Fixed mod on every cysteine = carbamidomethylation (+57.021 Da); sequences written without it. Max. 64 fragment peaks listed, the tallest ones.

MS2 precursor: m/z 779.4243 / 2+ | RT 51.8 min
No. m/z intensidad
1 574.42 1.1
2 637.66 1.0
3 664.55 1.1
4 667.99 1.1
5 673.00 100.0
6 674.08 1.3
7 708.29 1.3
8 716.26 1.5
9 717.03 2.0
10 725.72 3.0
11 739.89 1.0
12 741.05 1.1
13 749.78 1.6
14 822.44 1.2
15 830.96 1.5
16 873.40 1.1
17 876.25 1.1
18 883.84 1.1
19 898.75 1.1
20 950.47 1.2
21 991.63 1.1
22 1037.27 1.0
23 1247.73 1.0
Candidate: VNPPTVQNAYIVSR
Confidence in the match: fairly high
Competing matches: -
Elemental formula: C69H112N20O21; Precursor error: +1.9 ppm; Intensity explained: 78%; Bonds covered: 1 of 13; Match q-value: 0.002; Neutral mass: 1556.834 Da; Peptide ends: one end was not made by the enzyme
Marked peaks: y12^2 = 673.00

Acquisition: Sampled organism(s): Homo sapiens. Conditions of this sample: material: blood plasma, immunodepleted of 14 abundant proteins. The peptides result from digestion with trypsin. Instrument = LTQ Orbitrap Elite; fragmentation = CID. Expect fragment mass errors of up to 0.5 m/z.